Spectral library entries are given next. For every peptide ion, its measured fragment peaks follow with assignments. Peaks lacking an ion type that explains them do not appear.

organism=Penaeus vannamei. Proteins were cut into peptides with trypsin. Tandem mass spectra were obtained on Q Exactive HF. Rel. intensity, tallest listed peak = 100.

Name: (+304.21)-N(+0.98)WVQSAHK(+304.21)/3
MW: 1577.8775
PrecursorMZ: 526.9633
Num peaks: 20
101.071 12 Imm-Q
110.072 100 Imm-H
159.091 8 Imm-W
294.691 54 y2(2+)
305.209 25 intact tag
330.210 4 y3(2+)
373.725 5 y4(2+)
420.237 46 b1
428.750 5 y5-18(2+)
429.243 7 y5-17(2+)
451.315 65 y1
580.325 6 y7(2+)
588.378 27 y2
606.317 41 b2
659.411 6 y3
705.383 18 b3
746.449 9 y4
833.453 5 b4
857.485 4 y5-17
920.476 5 b5
Match confidence: 99%

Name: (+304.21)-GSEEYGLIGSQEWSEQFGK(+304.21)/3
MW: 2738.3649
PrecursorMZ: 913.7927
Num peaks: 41
101.071 18 Imm-Q
102.055 5 Imm-E
136.076 33 Imm-Y
159.092 53 Imm-W
171.113 8 internal-GL
199.072 5 internal-SE-18
216.097 10 internal-SQ
217.082 7 internal-SE
240.099 9 internal-QE-18
255.109 6 internal-GSQ-18
258.108 21 internal-QE
273.119 8 internal-GSQ
274.118 5 internal-WS
327.130 5 internal-SQE-18
345.139 12 internal-SQE
402.162 16 internal-GSQE
449.259 6 b2
451.313 49 y1
508.334 92 y2
531.220 6 internal-SQEW
578.307 16 b3
655.403 57 y3
707.347 32 b4
766.438 18 y4-17
783.462 21 y4
842.413 5 a5
870.410 28 b5
909.419 5 b6-18
927.432 77 b6
999.538 41 y6
1012.520 16 a7
1040.515 100 b7
1125.609 5 a8
1153.599 51 b8
1185.619 21 y7
1210.620 14 b9
1279.643 6 b10-18
1297.656 8 b10
1314.663 10 y8
1425.703 6 b11
1554.758 14 b12
Match confidence: 99%

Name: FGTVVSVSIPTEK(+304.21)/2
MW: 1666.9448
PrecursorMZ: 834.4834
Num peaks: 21
205.097 7 b2
288.134 31 b3-18
306.145 21 b3
357.212 4 internal-GTVV
377.217 10 a4
387.202 25 b4-18
405.213 11 b4
451.316 40 y1
476.289 5 a5
486.273 6 b5-18
504.282 4 b5
573.300 8 b6-18
580.361 7 y2
681.415 5 y3
760.451 7 y4-18
778.461 100 y4
891.546 9 y5
978.575 23 y6
1077.647 5 y7
1164.684 12 y8
1263.751 5 y9
Match confidence: 99%